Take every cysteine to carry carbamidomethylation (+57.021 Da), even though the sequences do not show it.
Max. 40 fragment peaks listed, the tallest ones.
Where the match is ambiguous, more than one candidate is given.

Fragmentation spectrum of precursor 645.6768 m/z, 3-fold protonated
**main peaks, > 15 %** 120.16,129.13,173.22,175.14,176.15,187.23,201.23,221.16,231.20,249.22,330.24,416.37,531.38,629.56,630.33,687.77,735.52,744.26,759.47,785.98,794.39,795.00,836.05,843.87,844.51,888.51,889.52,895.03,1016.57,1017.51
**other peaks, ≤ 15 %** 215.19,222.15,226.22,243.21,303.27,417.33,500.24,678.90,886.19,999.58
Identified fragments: {"y1": 175.14, "y2": 303.27, "y3": 416.37, "y4": 531.38, "y6": 759.47, "y7": 888.51, "y8": 1016.57, "y10++": 630.33, "y11++": 687.77, "y12++": 744.26, "y13++": 794.39, "y14++": 843.87, "b2": 249.22, "y8-NH3": 999.58, "b3-H2O": 330.24, "a2": 221.16, "imm. F": 120.16, "y3 iso1": 417.33, "y7 iso1": 889.52, "y8 iso1": 1017.51}
Rank 1: FTVTLDNKQEIDDLKR (99%)
Molecular formula: C84H139N23O29
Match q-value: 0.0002
From protein: SH3 fold domain-containing protein (SPN3US_0017, G5DEB0)
Protein's organism: Salmonella phage

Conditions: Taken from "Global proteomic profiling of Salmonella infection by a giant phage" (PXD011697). organism=Salmonella phage SPN3US. Sample details: material: cells; medium: M9CA medium with glucose. Digested with trypsin. Instrument | Orbitrap Fusion Lumos. Fragment masses are of low resolution, good to about 0.5 m/z.